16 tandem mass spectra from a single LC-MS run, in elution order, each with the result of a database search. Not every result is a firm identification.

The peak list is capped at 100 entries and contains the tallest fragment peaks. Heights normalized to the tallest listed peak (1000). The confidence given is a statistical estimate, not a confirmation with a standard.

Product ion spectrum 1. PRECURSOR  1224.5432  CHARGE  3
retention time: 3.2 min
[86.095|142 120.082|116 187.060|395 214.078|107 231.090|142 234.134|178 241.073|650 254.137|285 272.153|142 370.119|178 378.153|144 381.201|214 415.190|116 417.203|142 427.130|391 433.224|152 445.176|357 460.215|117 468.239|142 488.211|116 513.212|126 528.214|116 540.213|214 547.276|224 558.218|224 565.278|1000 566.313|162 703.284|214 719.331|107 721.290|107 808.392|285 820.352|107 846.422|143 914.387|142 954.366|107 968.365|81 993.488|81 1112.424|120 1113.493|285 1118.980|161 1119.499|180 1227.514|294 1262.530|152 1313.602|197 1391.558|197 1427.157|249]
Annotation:
86.095 → imm(L/I)
120.082 → imm(F)
231.090 → a2
234.134 → y2
241.073 → b2-H2O
370.119 → b3-H2O
378.153 → internal YVD
381.201 → y3
427.130 → b4-H2O
468.239 → y4
513.212 → y9^2
540.213 → b5-H2O
547.276 → y5-H2O
558.218 → b5
565.278 → y5
703.284 → b6-H2O
721.290 → b6
808.392 → y7
820.352 → b7
1112.424 → y10
1227.514 → y11
Sequences that fit:
* EEEGIYVDITTGEPLFSSADKYDSGC[Carbamidomethyl]GWPSFSK - very likely, 90%
Precursor mass error: -6.0 ppm
From protein: Peptide methionine sulfoxide reductase MsrA/MsrB (msrAB, O25011)
Position in protein: 238-270

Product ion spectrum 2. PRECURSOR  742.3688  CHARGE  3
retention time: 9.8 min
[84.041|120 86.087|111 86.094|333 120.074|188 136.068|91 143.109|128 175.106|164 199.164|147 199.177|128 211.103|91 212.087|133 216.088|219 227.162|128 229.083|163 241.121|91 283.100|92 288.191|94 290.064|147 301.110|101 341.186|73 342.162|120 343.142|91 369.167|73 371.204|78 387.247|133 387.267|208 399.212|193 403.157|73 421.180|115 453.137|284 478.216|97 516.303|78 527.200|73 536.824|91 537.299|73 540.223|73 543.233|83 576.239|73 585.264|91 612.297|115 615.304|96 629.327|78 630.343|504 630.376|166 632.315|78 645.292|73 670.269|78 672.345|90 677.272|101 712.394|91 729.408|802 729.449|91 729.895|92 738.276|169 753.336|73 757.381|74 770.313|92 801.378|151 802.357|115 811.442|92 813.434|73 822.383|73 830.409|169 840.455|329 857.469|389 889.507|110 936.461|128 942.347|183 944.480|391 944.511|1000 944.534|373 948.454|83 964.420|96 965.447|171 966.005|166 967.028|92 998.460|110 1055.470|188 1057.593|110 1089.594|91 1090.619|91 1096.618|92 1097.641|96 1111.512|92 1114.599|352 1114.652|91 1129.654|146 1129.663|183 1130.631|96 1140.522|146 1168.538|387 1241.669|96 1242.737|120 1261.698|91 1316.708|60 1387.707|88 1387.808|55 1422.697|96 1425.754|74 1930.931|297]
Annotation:
84.041 → imm(E-H2O)
86.094 → imm(L/I)
199.177 → a2
288.191 → y2
387.267 → y3
399.212 → b4
403.157 → internal IC[Carbamidomethyl]E
453.137 → internal C[Carbamidomethyl]EY
516.303 → y4
630.343 → y5
672.345 → b6
712.394 → y6-NH3
729.408 → y6
801.378 → b7
840.455 → y7-NH3
857.469 → y7
944.511 → y8
964.420 → b8
1057.593 → y9
1096.618 → y10-H2O
1111.512 → b9
1114.599 → y10
1140.522 → a10
1168.538 → b10
1261.698 → y11
Sequences that fit:
* ILN[Deamidated]GIC[Carbamidomethyl]EYFGISQVNEVLR - very likely, 95%
Precursor mass error: -15.8 ppm
From protein: Histidine--tRNA ligase (hisS, A0AB36S3Z5)
Position in protein: 165-183

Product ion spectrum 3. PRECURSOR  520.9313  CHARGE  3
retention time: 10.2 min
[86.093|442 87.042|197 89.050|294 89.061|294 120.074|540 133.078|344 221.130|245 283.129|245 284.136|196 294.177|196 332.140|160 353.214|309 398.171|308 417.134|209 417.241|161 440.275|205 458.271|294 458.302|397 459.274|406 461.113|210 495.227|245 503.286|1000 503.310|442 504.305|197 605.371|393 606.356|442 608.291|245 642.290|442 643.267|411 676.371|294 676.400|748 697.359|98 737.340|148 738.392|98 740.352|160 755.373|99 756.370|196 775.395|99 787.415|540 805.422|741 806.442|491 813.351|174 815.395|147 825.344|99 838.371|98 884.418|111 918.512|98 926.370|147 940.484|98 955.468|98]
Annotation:
294.177 → y5-H2O^2
398.171 → b3
440.275 → y4-H2O
458.302 → y4
495.227 → b4
605.371 → y5
642.290 → b5
676.400 → y6
737.340 → b6-H2O
755.373 → b6
756.370 → b6 13C
787.415 → y7-H2O
805.422 → y7
884.418 → b7
918.512 → y8
955.468 → b8
Sequences that fit:
* FYSPFLEAFPTLK picked at isotope +1 - near certain, 99%

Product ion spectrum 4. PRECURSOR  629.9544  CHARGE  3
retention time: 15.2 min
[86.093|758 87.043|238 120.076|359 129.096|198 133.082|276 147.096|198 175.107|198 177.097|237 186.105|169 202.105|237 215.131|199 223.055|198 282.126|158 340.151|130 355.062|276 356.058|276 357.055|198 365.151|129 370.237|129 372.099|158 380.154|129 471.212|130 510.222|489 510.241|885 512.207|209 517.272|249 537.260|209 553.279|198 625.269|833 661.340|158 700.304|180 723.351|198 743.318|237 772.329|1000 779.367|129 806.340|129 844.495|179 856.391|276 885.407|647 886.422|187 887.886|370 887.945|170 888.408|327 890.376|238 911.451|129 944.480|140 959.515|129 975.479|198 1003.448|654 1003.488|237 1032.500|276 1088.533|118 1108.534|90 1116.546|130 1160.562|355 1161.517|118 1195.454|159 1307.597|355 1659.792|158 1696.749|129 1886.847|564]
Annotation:
86.093 → a1
282.126 → b5-H2O^2
510.241 → y4
625.269 → y5
772.329 → y6
856.391 → b7
885.407 → y7
886.422 → y7 13C
887.886 → y14^2
1003.448 → b8
1032.500 → y8
1088.533 → a9
1116.546 → b9
1160.562 → y9
1307.597 → y10
1659.792 → y13
1696.749 → b14-NH3
Sequences that fit:
* IN[Deamidated]NTHFQFLFDFGMR - toss-up, 45%
* INNTHFQ[Deamidated]FLFDFGMR - long shot, 30%
* INN[Deamidated]THFQFLFDFGMR - long shot, 20%
The fragments leave the site open.

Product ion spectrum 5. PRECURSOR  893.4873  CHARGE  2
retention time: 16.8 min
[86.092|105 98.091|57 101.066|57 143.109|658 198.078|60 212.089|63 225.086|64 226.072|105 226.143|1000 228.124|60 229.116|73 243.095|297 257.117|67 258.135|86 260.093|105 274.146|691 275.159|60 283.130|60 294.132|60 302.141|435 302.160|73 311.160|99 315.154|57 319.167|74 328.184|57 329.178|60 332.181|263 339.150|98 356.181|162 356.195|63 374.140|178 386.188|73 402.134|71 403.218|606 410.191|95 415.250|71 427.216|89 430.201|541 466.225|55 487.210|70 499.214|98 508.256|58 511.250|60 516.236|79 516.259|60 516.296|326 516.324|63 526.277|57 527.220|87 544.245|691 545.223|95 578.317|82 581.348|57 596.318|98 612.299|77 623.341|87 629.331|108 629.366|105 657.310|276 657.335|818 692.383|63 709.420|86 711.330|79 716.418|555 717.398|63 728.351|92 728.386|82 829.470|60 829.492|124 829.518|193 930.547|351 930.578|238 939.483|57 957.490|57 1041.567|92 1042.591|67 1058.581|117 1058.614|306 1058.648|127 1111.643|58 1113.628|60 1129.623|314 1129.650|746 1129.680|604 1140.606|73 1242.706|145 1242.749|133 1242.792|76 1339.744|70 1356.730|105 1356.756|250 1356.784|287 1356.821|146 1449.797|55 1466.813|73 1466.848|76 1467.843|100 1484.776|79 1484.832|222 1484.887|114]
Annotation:
258.135 → y2-NH3
274.146 → a2
275.159 → y2
302.160 → b2
315.154 → y3-NH3
332.181 → y3
356.195 → internal QNI
386.188 → y4-NH3
403.218 → y4
415.250 → y8^2
430.201 → b3
516.259 → a4
516.324 → y5
527.220 → b4-NH3
544.245 → b4
629.331 → a5
657.335 → b5
711.330 → b6-NH3
716.418 → y7
728.386 → b6
829.518 → y8
930.547 → y9
939.483 → b8-H2O
957.490 → b8
1041.567 → y10-NH3
1058.614 → y10
1111.643 → y11-H2O
1129.650 → y11
1140.606 → b10-NH3
1242.749 → y12
1339.744 → y13-NH3
1356.784 → y13
1466.848 → y14-H2O
1467.843 → y14-NH3
1484.832 → y14
Sequences that fit:
* [Carbamidomethyl]-IMQNIAQTISLIAGQK - toss-up, 50%
* IM[Carbamidomethyl]QNIAQTISLIAGQK - long shot, 20%
* something unlisted - long shot, 30%
The fragments leave the site open.

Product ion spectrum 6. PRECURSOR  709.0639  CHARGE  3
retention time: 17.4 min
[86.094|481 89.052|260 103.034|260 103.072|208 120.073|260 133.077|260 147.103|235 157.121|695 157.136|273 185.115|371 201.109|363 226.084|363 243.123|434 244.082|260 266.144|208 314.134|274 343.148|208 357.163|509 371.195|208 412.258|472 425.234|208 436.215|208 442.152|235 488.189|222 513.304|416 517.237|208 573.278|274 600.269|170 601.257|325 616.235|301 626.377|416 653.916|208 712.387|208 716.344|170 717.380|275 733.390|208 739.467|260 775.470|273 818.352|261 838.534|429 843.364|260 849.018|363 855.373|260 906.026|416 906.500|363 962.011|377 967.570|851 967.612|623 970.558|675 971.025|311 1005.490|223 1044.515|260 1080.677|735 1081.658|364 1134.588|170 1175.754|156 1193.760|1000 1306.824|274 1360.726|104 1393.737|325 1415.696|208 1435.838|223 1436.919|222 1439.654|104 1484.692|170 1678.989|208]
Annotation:
86.094 → imm(L/I)
157.136 → a2
412.258 → y3
513.304 → y4
626.377 → y5
653.916 → y11^2
739.467 → y6
775.470 → y13^2
818.352 → b7
838.534 → y7
849.018 → y14^2
906.026 → y15^2
962.011 → y16-NH3^2
967.612 → y8
970.558 → y16^2
1044.515 → b9
1080.677 → y9
1175.754 → y10-H2O
1193.760 → y10
1306.824 → y11
1435.838 → y12
1678.989 → y14-H2O
Sequences that fit:
* ALENFNELLIEVILTHKK picked at isotope +1 - near certain, 98%

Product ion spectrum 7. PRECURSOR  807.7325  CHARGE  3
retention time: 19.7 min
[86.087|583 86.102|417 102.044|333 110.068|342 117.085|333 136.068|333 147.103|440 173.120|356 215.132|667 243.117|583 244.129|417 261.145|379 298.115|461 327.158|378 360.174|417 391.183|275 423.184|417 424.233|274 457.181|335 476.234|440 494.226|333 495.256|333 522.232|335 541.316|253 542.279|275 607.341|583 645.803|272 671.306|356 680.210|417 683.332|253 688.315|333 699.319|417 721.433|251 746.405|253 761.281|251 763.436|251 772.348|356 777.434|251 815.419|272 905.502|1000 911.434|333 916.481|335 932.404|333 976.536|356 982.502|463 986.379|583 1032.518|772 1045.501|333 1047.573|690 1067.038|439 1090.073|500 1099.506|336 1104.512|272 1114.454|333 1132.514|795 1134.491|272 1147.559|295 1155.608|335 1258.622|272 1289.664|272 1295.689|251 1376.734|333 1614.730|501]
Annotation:
215.132 → a2
476.234 → y4-H2O
607.341 → y5
746.405 → y14^2
815.419 → y15-H2O^2
905.502 → y8
976.536 → y9
1032.518 → y19^2
1045.501 → b9
1047.573 → y10
1090.073 → y20^2
1104.512 → a10
1114.454 → b10-H2O
1132.514 → b10
1289.664 → y12
1376.734 → y13
Sequences that fit:
* IEDTDLSRN[Deamidated]SIEAANAIIEAFK - very likely, 85%
* something unlisted - long shot, 15%
Precursor mass error: -13.0 ppm
From protein: Glutamate--tRNA ligase 1 (gltX1, P96551)
Position in protein: 42-63

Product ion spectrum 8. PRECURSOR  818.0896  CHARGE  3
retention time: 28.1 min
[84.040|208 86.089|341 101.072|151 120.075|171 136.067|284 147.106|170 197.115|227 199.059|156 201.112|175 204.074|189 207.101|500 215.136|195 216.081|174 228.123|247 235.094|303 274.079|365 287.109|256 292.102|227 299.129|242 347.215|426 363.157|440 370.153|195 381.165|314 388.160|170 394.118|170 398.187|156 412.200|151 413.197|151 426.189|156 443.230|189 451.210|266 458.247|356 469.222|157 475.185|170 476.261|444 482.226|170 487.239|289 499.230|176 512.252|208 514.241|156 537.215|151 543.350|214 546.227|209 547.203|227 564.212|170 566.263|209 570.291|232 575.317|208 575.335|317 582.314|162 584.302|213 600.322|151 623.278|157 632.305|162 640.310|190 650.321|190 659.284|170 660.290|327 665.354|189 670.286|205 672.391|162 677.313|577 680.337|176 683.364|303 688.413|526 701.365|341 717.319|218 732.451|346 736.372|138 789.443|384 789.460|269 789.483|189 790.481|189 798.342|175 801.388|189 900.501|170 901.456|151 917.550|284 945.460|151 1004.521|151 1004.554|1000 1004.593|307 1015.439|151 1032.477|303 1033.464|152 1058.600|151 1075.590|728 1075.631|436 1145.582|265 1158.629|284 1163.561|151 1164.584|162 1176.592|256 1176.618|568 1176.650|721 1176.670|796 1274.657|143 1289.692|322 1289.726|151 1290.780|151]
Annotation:
101.072 → imm(Q)
147.106 → y1
347.215 → y3
363.157 → b3
458.247 → y4-H2O
476.261 → y4
546.227 → b5-H2O
547.203 → b5-NH3
575.335 → y5
659.284 → b6-H2O
660.290 → b6-NH3
677.313 → b6
688.413 → y6
717.319 → b7-NH3
789.460 → y7
900.501 → y8-NH3
917.550 → y8
945.460 → b10-H2O
1004.554 → y9
1032.477 → b11-H2O
1033.464 → b11-NH3
1058.600 → y10-NH3
1075.590 → y10
1145.582 → b12-H2O
1158.629 → y11-H2O
1163.561 → b12
1176.650 → y11
1289.726 → y12
Sequences that fit:
* AYQSNIGGATSLITASQTLVESLK - very likely, 85%
* something unlisted - long shot, 15%
Precursor mass error: -15.8 ppm

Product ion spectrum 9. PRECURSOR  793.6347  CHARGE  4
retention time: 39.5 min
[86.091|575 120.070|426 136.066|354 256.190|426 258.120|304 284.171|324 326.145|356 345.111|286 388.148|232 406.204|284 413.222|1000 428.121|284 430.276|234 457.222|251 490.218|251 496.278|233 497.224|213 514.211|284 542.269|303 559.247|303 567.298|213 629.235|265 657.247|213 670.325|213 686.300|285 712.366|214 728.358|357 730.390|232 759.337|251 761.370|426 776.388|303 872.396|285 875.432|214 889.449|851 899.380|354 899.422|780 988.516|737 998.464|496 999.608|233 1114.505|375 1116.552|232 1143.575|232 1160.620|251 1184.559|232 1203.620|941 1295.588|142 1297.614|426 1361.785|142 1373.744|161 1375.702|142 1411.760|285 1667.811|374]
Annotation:
256.190 → a2
413.222 → b3
542.269 → b4
670.325 → b5
872.396 → y8-NH3
889.449 → y8
899.422 → b8
988.516 → y9
998.464 → b9
1116.552 → y10
1184.559 → b11
1203.620 → y11
1297.614 → b12
1373.744 → y13
1667.811 → b15
Sequences that fit:
* [Carbamidomethyl]-LLEEQGGDVDALIEQMGLSQVNDTEAIVK - long shot, 35%
* something unlisted - likely, 65%

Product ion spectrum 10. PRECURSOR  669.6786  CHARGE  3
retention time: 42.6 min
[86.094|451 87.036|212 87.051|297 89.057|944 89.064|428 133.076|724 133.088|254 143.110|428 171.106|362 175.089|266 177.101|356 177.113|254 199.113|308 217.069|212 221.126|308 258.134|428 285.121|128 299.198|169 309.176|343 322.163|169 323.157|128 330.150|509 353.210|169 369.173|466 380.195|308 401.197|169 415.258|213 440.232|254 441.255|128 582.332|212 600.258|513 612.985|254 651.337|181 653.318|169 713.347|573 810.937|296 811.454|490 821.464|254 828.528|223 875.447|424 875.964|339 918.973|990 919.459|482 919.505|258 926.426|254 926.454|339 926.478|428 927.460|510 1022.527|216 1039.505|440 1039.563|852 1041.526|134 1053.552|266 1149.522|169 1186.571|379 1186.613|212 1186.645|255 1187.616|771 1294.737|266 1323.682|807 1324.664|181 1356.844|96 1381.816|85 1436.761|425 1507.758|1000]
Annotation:
86.094 → imm(L/I)
171.106 → b2
258.134 → b3
369.173 → b4-H2O
401.197 → internal SELA
440.232 → y3
600.258 → y4
612.985 → y16^3
713.347 → y5
810.937 → y14^2
821.464 → b8
875.447 → y15^2
918.973 → y16^2
919.459 → y16^2 13C
926.454 → y8
1022.527 → y9-NH3
1039.563 → y9
1186.613 → y10
1294.737 → b13
1323.682 → y11
1324.664 → y11 13C
1436.761 → y12
1507.758 → y13
Sequences that fit:
* GLSELALHFLGGVLC[Carbamidomethyl]H[Carbamidomethyl]AR - likely, 70%
* something unlisted - long shot, 30%

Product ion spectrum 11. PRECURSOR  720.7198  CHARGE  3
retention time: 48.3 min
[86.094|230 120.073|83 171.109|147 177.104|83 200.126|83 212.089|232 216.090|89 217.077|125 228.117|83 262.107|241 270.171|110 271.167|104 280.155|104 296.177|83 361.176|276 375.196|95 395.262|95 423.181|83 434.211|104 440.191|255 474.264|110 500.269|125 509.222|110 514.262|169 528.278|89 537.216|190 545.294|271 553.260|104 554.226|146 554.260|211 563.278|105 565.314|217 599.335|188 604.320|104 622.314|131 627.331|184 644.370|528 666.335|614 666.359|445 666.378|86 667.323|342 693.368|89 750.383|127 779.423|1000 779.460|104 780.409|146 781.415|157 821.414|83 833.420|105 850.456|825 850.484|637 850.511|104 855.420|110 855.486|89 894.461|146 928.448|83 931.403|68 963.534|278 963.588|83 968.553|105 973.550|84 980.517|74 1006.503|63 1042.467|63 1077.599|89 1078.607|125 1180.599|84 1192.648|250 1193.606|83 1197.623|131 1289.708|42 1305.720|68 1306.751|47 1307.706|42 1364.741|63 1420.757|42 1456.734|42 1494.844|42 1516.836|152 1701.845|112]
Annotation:
86.094 → imm(L/I)
171.109 → b2
270.171 → b3
271.167 → y2-NH3
514.262 → b5-NH3
554.260 → internal PNLNN[Deamidated]
565.314 → y4
627.331 → b6-NH3
644.370 → b6
666.359 → y5
750.383 → y13-NH3^2
779.423 → y6
833.420 → y7-NH3
850.484 → y7
855.486 → b8
963.588 → y8
968.553 → b9
1078.607 → y9
1180.599 → b11-NH3
1192.648 → y10
1197.623 → b11
1305.720 → y11
1364.741 → b13-NH3
1494.844 → b14
1516.836 → y13
Sequences that fit:
* VAVFNLPNLNN[Deamidated]LAITNYIR - toss-up, 50%
* VAVFNLPNLNN[Deamidated]LAITNYLR - long shot, 25%
* VAVFNLPNLN[Deamidated]NLAITNYIR - long shot, 25%

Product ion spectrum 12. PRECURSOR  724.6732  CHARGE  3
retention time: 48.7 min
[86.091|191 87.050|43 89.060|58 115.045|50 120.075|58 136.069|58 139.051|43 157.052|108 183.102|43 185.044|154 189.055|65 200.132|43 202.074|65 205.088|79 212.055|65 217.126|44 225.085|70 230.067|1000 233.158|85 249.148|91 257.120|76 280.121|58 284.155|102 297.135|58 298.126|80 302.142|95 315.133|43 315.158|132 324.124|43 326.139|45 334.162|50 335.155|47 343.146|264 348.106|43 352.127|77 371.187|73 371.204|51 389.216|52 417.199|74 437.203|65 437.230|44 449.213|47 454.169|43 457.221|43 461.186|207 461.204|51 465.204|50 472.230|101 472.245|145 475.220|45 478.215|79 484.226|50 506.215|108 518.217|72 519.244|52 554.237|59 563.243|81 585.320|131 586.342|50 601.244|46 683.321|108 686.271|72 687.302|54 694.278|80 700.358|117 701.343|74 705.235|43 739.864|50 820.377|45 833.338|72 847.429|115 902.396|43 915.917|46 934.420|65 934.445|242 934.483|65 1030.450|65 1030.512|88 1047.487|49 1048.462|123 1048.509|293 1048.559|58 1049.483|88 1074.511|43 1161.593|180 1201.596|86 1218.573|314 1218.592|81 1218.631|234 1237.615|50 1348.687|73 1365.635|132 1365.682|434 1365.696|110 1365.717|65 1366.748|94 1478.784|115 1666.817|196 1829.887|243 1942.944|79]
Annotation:
202.074 → a2
230.067 → b2
284.155 → y5-H2O^2
315.158 → a3
326.139 → b3-NH3
343.146 → b3
352.127 → internal YGM
371.204 → y3
417.199 → internal DITS
449.213 → internal GMIF
472.245 → y4
506.215 → b4
563.243 → b5
585.320 → y5
683.321 → y12^2
694.278 → b6
700.358 → y6
739.864 → y13^2
847.429 → y7
934.445 → y8
1030.512 → y9-H2O
1048.509 → y9
1161.593 → y10
1201.596 → y11-NH3
1218.592 → y11
1348.687 → y12-NH3
1365.682 → y12
1478.784 → y13
1666.817 → y15
1829.887 → y16
1942.944 → y17
Sequences that fit:
* NN[Deamidated]LYGMIFGLNSFDITSHK - likely, 65%
* N[Deamidated]NLYGMIFGLNSFDITSHK - long shot, 35%
The fragments leave the site open.

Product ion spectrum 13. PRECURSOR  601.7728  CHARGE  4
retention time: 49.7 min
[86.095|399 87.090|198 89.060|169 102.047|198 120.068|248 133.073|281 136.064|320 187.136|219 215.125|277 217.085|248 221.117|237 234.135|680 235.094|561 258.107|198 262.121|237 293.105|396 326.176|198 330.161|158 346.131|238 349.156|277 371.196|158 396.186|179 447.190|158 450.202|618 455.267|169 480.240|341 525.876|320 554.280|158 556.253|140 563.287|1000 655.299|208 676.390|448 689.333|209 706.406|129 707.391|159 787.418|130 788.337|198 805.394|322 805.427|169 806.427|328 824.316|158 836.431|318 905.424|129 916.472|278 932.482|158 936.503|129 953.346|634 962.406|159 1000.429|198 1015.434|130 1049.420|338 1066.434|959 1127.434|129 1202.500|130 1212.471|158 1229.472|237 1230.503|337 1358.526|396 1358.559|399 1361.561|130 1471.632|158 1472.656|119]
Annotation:
86.095 → imm(L/I)
234.135 → y2
330.161 → internal LTN[Deamidated]
349.156 → y3
371.196 → internal ELQ
450.202 → y4
563.287 → y5
676.390 → y6
787.418 → y7-H2O
805.427 → y7
824.316 → b7
916.472 → y8-NH3
953.346 → b8
1049.420 → b9-NH3
1066.434 → b9
1212.471 → b10-NH3
1229.472 → b10
1358.559 → b11
1471.632 → b12
1472.656 → b12 13C
Sequences that fit:
* NDDNIDHEIYELQEILTN[Deamidated]SK - near certain, 98%
Precursor mass error: -19.0 ppm

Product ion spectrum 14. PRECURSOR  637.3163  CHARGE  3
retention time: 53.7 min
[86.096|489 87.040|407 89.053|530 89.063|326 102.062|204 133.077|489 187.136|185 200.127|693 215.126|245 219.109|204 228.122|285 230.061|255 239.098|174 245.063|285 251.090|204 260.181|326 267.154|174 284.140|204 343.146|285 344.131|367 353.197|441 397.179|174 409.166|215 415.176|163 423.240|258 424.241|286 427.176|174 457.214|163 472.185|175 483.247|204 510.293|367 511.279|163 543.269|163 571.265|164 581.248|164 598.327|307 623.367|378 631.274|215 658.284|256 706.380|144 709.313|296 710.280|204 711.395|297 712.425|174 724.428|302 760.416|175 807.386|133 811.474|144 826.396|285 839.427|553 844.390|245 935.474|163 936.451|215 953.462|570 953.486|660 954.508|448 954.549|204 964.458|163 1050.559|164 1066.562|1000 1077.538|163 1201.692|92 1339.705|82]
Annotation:
86.096 → imm(L/I)
228.122 → b2
343.146 → b3
423.240 → y3
472.185 → b4
510.293 → y4
543.269 → a5
571.265 → b5
623.367 → y5
658.284 → b6
706.380 → y6-H2O
711.395 → y13-NH3^2
724.428 → y6
826.396 → b8-H2O
839.427 → y7
844.390 → b8
935.474 → y8-H2O
936.451 → y8-NH3
953.486 → y8
1066.562 → y9
1339.705 → y12
Sequences that fit:
* NLN[Deamidated]EVSSVINDTISYLK - likely, 75%
* N[Deamidated]LNEVSSVINDTISYLK - long shot, 25%
The fragments leave the site open.

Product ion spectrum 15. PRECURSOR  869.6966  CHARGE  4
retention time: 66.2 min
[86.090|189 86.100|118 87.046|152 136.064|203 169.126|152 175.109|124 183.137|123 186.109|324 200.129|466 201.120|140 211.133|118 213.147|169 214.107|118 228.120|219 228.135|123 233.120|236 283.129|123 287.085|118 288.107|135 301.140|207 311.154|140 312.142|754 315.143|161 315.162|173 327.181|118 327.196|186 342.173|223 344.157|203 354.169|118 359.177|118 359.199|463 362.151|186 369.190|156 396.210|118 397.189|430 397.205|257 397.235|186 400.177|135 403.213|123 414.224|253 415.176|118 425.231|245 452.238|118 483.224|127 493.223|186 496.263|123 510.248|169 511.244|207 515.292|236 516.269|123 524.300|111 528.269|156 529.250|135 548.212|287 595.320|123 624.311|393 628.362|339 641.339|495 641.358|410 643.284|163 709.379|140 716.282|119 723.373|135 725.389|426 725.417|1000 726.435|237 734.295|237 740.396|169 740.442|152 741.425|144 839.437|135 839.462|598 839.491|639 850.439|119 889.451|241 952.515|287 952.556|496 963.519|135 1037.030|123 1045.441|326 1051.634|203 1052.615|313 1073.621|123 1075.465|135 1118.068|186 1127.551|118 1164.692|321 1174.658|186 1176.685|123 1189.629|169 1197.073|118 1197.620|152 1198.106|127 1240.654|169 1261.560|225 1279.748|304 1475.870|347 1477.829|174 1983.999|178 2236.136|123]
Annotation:
200.129 → a2
228.135 → b2
315.162 → internal SNI
327.196 → b3
342.173 → y3-NH3
359.199 → y3
396.210 → b4-H2O
397.205 → internal GEPI
414.224 → b4
510.248 → b5-H2O
511.244 → b5-NH3
515.292 → y5
528.269 → b5
624.311 → b6-NH3
628.362 → y6
641.358 → b6
723.373 → b7-NH3
725.417 → y7
740.442 → b7
839.462 → y8
952.556 → y9
1051.634 → y10
1164.692 → y11
1279.748 → y12
Sequences that fit:
* [Carbamidomethyl]-GIVSNIVPVADMPYTADGEPIDIVLNPLGVPSR - toss-up, 40%
* something unlisted - toss-up, 60%

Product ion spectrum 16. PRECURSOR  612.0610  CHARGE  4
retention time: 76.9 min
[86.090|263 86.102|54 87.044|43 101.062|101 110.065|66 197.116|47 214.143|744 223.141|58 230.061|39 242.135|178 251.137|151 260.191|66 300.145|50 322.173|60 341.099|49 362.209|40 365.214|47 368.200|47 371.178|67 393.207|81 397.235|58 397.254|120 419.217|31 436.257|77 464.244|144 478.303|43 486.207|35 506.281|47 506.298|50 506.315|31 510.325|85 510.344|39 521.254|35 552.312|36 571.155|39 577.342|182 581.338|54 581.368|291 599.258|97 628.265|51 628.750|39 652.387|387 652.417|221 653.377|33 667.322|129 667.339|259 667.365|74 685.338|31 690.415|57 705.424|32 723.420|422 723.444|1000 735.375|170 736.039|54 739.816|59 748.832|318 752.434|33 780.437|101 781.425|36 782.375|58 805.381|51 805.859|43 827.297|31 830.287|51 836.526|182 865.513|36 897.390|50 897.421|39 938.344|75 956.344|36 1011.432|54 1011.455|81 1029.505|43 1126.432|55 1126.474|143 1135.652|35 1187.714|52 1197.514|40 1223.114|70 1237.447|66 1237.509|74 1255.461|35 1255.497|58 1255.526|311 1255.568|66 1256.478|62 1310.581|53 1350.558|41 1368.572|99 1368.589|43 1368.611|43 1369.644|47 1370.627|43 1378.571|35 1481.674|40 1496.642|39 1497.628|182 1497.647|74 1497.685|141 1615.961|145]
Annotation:
260.191 → y2
368.200 → internal PNR
371.178 → b3
397.254 → y3
486.207 → b4
510.344 → y4
552.312 → internal PNRIA
581.368 → y5
599.258 → b10^2
652.417 → y6
667.339 → internal PNRIAD
723.444 → y7
735.375 → y20^3
739.816 → b13-H2O^2
748.832 → b13^2
805.381 → b14^2
830.287 → b7
836.526 → y8
897.421 → b16^2
1029.505 → y19-NH3^2
1135.652 → y11
1197.514 → b10
1223.114 → precursor^2
1310.581 → b11
1496.642 → b13
1615.961 → y15
Sequences that fit:
* [Carbamidomethyl]-ALEDNDDPNRIADLIAAALHLK - likely, 70%
* something unlisted - long shot, 30%

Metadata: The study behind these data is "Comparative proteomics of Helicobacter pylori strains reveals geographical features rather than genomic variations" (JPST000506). Digestion was done with trypsin.